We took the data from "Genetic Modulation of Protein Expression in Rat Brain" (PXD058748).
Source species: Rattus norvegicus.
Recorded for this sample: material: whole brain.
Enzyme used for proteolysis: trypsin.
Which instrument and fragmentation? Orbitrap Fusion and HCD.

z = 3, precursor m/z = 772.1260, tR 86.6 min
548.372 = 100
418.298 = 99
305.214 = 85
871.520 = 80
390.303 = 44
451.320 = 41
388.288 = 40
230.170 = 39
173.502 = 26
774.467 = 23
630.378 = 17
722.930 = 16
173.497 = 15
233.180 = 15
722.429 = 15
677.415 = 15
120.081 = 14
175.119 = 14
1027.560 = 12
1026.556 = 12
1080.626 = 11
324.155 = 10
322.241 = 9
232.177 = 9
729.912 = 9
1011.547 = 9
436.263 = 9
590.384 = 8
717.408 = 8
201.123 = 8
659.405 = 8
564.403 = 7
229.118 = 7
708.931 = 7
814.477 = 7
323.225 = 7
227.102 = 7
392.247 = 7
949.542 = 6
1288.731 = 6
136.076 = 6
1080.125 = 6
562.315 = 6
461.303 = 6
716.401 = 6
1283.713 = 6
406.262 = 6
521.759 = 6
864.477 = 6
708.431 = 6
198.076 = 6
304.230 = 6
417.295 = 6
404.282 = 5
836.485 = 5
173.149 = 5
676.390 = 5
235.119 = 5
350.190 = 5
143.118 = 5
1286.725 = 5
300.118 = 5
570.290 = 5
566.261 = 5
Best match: [TMTpro]-LPDSFFK[TMTpro]PPEPK[TMTpro]
Est. probability: 0.99
Mods: a TMTpro tag on the N-terminus, a TMTpro tag on K7 and a TMTpro tag on K12; Error: +0.3 ppm; Bond coverage: 10 of 11; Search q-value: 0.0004; Stretches of unproven order: P2-D3
Annotation: 548.37 (y2+), 418.30 (b1+), 305.21 (tag ion), 871.52 (y5+), 390.30 (a1+), 451.32 (y1+), 774.47 (y4+), 630.38 (b3+), 722.93 (b7++ isotope), 722.43 (b7++), 677.42 (y3+), 120.08 (imm F), 1027.56 (int PDSFFK[TMTpro] isotope), 1026.56 (int PDSFFK[TMTpro]), 324.16 (int PPE), 1011.55 (b6+), 436.26 (y5++), 717.41 (b4+), 659.41 (y3-H2O+), 814.48 (int SFFK[TMTpro]), 227.10 (int PE), 864.48 (b5+), 836.49 (a5+), 300.12 (int PDS)